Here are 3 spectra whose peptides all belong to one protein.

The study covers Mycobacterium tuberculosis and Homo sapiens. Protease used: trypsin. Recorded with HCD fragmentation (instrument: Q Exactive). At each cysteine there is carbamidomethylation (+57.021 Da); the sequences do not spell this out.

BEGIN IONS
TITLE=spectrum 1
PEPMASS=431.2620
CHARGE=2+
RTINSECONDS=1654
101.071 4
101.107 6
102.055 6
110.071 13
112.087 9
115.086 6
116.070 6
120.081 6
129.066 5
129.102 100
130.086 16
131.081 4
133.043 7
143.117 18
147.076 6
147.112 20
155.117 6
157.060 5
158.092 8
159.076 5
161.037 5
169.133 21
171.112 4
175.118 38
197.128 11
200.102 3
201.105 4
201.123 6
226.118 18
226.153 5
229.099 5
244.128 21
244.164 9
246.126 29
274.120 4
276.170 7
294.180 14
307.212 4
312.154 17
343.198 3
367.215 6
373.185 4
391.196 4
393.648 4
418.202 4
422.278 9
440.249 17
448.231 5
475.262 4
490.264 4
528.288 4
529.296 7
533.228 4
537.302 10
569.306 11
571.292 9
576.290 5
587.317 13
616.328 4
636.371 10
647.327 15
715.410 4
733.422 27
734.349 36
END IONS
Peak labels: y1-H2O = 129.102, y6 = 733.422, y1 = 147.112, internal PVD = 312.154, b4 = 440.249, y1-NH3 = 130.086, y2 = 294.180, internal PVDKF = 587.317, y4 = 537.302, y5 = 636.371, y3 = 422.278, y2-H2O = 276.170, y6^2 = 367.215, a1 = 101.107, immonium F = 120.081, b2 = 226.153, internal DKF = 391.196, internal VDKF = 490.264, b3-H2O = 307.212, b6 = 715.410, internal VDK = 343.198
Peptide call: KPVDKFK, 99%

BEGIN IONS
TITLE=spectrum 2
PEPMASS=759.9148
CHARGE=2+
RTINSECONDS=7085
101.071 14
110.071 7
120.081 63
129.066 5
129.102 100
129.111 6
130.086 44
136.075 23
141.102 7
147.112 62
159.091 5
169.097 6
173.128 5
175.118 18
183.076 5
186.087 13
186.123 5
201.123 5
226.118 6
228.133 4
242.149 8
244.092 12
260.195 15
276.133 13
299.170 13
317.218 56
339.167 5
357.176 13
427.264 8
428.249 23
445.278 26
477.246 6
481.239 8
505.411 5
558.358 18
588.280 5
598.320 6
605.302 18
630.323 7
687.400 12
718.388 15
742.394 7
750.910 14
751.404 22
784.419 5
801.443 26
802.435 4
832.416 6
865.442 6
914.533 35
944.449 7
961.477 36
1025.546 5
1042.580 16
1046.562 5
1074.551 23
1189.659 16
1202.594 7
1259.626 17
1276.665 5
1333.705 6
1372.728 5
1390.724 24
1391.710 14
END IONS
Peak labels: y1-H2O = 129.102, immonium F = 120.081, y1 = 147.112, y3 = 317.218, y1-NH3 = 130.086, b9 = 961.477, y8 = 914.533, y7 = 801.443, y4 = 445.278, y13 = 1390.724, b10 = 1074.551, y4-NH3 = 428.249, precursor-NH3^2 = 751.404, y5 = 558.358, b6 = 605.302, b12 = 1259.626, y10 = 1189.659, y9 = 1042.580, y2 = 260.195, b7 = 718.388, precursor-H2O^2 = 750.910, immonium Q = 101.071, internal LQG = 299.170, internal FQ = 276.133, internal LNE = 357.176, internal QG = 186.087, y6 = 687.400, internal NE = 244.092, y4-H2O = 427.264, internal QL = 242.149, b9^2 = 481.239, b12^2 = 630.323, b9-NH3 = 944.449, b11 = 1202.594, b5 = 477.246, b2-NH3 = 169.097, b8 = 832.416, y12 = 1333.705, b3-NH3 = 226.118, b13 = 1372.728, b2 = 186.123, a10 = 1046.562, y11 = 1276.665, y9-NH3 = 1025.546, b6-NH3 = 588.280, y7-NH3 = 784.419, internal LNE-H2O = 339.167, internal LN = 228.133
Peptide call: KGGSFQLNELQGLK, 99%

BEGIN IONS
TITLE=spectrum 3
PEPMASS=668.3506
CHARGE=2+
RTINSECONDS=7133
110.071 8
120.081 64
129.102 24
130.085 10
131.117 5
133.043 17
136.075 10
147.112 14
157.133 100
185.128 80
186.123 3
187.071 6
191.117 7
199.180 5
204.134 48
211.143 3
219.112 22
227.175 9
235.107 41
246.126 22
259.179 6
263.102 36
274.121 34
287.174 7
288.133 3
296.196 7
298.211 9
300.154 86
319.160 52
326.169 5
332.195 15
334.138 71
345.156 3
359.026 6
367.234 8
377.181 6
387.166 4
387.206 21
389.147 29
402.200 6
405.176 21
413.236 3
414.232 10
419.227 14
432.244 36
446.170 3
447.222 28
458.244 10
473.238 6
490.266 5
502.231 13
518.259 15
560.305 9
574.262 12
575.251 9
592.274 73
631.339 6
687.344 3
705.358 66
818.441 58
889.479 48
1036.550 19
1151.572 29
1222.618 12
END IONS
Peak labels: a2 = 157.133, b3 = 300.154, b2 = 185.128, y5 = 592.274, internal ADF = 334.138, y6 = 705.358, immonium F = 120.081, y7 = 818.441, y3 = 319.160, y2 = 204.134, y8 = 889.479, internal DF-CO = 235.107, internal DF = 263.102, y4 = 432.244, internal LC = 274.121, y10 = 1151.572, internal CLD = 389.147, b4 = 447.222, y1-H2O = 129.102, internal FA = 219.112, internal LC-CO = 246.126, internal ADFA = 405.176, internal LLC = 387.206, y9 = 1036.550, immonium C(cam) = 133.043, internal FAL = 332.195, b5 = 518.259, y1 = 147.112, a4 = 419.227, internal LCLD = 502.231, y11 = 1222.618, y5-H2O = 574.262, internal ALLC = 458.244, y4-H2O = 414.232, y1-NH3 = 130.085, internal LL = 227.175, y5-NH3 = 575.251, internal ALL = 298.211, internal FA-CO = 191.117, internal AD = 187.071, b6 = 631.339, internal LL-CO = 199.180, a5 = 490.266, internal CLDG = 446.170, y6-H2O = 687.344, y2-H2O = 186.123
Peptide call: LADFALLCLDGK, 99%

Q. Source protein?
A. Lactotransferrin (LTF, P02788, Homo sapiens).

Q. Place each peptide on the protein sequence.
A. KGGSFQLNELQGLK (119-132), KPVDKFK (256-262), LADFALLCLDGK (587-598).

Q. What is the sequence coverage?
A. The peptides include 33 of the 710 residues of the protein (5%).